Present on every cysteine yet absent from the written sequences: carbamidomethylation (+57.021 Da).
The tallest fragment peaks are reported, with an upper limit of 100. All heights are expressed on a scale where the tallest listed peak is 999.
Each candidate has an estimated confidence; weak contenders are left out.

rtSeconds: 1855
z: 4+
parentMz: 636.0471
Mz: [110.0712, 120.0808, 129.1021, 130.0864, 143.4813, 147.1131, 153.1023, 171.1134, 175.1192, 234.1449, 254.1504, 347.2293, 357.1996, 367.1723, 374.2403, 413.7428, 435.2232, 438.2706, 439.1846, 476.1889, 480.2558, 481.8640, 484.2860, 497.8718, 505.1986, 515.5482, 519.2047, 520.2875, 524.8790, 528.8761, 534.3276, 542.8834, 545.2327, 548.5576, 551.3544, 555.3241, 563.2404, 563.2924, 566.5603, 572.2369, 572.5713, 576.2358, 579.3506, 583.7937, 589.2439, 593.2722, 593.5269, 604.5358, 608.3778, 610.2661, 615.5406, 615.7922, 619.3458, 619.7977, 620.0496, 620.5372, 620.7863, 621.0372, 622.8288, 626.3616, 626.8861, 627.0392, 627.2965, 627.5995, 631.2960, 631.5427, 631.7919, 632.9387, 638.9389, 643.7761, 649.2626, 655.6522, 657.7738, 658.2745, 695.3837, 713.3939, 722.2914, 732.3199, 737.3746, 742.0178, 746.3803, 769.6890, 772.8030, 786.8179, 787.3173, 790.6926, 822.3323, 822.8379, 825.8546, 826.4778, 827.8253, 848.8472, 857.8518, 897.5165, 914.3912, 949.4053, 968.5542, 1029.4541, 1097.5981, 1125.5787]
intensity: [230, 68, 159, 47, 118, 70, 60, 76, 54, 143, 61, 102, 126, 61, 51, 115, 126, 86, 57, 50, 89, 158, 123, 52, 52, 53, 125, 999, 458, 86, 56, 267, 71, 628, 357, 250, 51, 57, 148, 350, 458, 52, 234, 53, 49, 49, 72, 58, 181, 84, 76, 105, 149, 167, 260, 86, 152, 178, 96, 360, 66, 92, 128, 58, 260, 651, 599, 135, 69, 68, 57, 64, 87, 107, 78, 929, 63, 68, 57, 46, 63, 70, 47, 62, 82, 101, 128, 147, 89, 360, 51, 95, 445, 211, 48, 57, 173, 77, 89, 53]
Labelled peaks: y7 713.3939, p-H2O++++ 631.5427, p-NH3++++ 631.7919, b14+++ 572.5713, y6 626.3616, y8 826.4778, p-CH4SO++++ 620.0496, y5 555.3241, imm(H) 110.0712, y9 897.5165, y10 968.5542, y1-H2O 129.1021, b13++ 822.8379, y2 234.1449, y7++ 357.1996, y4 484.2860, y8++ 413.7428, b10++ 658.2745, y3 347.2293, y21+++ 790.6926, y11 1097.5981, b15+++ 610.2661, b12++ 787.3173, y7-H2O 695.3837, b18++ 1029.4541, y21++++ 13C 593.5269, y1 147.1131, b19+++ 732.3199, y18+++ 655.6522, y14++ 746.3803, int. SAAH 367.1723, b10-H2O++ 649.2626, b16-H2O++ 949.4053, b10+++ 439.1846, y14-H2O++ 737.3746, y21++++ 593.2722, y1-NH3 130.0864
Best match: K[+43.0058]M[+15.9949]EESRDDQHEEAALSAAHLSK [tentative]; [+43.0058]-KM[+15.9949]EESRDDQHEEAALSAAHLSK [doubtful]
The fragments leave the site open.
Measured neutral mass: 2540.159 Da

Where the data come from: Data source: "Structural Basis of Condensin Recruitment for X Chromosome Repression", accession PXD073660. The sample material stems from Caenorhabditis elegans. Sample details: treatment: BS3 cross-linking; dose: 0.5 mM BS3; extract: in-gel trypsin digest of cross-linked bands. Enzyme: trypsin. The instrument was Orbitrap Ascend.